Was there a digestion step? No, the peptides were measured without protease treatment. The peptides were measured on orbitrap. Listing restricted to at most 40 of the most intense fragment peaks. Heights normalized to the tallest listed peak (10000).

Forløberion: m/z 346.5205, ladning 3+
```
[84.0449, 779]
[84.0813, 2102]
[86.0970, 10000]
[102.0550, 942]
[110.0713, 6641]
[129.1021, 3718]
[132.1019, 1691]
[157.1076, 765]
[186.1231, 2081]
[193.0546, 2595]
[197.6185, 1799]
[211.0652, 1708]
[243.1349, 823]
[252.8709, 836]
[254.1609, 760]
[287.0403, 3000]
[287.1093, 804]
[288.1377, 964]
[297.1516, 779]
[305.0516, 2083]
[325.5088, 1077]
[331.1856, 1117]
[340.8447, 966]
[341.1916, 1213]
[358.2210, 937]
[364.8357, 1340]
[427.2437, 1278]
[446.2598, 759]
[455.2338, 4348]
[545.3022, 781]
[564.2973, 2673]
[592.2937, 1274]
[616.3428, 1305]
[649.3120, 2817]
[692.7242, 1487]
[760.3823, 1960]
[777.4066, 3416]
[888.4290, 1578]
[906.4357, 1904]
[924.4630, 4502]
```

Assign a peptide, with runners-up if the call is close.
RPSNHGKEL, probability 0.99

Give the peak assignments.
132.1019	y1
446.2598	y4
254.1609	b2
341.1916	b3
455.2338	b4
592.2937	b5
649.3120	b6
777.4066	b7
243.1349	y2-H2O
288.1377	b5-NH3 2+
760.3823	b7-NH3
888.4290	b8-H2O
564.2973	a5
340.8447	precursor-NH3 3+
186.1231	int GK
84.0449	Imm-E-H2O
84.0813	Imm-K-NH3
86.0970	Imm-L/I
102.0550	Imm-E
110.0713	Imm-H

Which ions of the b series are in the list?
b2, b3, b4, b5, b6 and b7.

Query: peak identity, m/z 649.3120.
The peak at m/z 649.3120 belongs to b6, i.e. the first 6 residues (RPSNHG), charge 1+.

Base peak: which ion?
Ion: Imm-L/I. m/z: 86.0970. Corresponds to the immonium ion of leucine or isoleucine.